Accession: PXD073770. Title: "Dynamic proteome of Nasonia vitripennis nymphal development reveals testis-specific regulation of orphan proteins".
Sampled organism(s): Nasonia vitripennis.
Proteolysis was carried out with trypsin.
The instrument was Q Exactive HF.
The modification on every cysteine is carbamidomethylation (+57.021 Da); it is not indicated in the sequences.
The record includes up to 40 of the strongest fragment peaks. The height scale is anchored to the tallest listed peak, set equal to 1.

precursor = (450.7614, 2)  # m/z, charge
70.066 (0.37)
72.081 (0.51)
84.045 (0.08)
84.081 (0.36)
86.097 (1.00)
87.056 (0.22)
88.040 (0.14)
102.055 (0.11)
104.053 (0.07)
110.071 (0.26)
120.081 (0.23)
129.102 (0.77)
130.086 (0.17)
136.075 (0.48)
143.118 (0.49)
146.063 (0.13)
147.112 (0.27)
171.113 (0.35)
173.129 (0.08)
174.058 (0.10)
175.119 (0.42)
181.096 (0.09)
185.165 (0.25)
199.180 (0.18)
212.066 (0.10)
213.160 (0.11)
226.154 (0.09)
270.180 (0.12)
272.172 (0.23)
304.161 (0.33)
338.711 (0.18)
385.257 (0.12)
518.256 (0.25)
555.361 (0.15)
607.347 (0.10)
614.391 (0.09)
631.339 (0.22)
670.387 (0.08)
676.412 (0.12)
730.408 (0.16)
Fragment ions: y1 +R = 175.119, y2 +E = 304.161, y4 +VD = 518.256, y5 +I = 631.339, y6 +V = 730.408, b2 +AV = 171.113, b3 +V = 270.180, a2 = 143.118, internal VI-CO = 185.165, internal VI = 213.160, V immonium = 72.081, E-H2O immonium = 84.045, L/I immonium = 86.097, D immonium = 88.040, E immonium = 102.055
Best match: AVVIVDER, probability 99%
PTMs: none; Calculated mass: 899.5076 Da; Precursor mass error: +0.7 ppm; Share of listed intensity explained: 47%; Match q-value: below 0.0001